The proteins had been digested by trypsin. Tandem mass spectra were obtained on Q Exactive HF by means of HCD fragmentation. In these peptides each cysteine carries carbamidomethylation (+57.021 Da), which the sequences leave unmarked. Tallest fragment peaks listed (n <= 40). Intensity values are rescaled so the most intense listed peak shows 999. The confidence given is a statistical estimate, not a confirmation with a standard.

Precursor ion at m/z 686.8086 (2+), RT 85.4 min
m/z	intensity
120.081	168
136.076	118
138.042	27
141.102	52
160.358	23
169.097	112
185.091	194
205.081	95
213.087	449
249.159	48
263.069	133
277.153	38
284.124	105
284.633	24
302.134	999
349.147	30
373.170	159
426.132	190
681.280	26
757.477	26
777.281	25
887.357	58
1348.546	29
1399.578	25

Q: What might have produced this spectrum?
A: M[Oxidation]DYLSNFLAPDA
Confidence in the match: secure
Close rivals: n/a

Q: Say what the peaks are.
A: imm F (120.08); imm Y (136.08); internal AP-CO (141.10); internal AP (169.10); internal PD-CO (185.09); y2 (205.08); internal PD (213.09); internal YL-CO (249.16); b2 (263.07); internal YL (277.15); y3-H2O (284.12); y3 (302.13); internal SNF (349.15); y4 (373.17); b3 (426.13); b7 (887.36)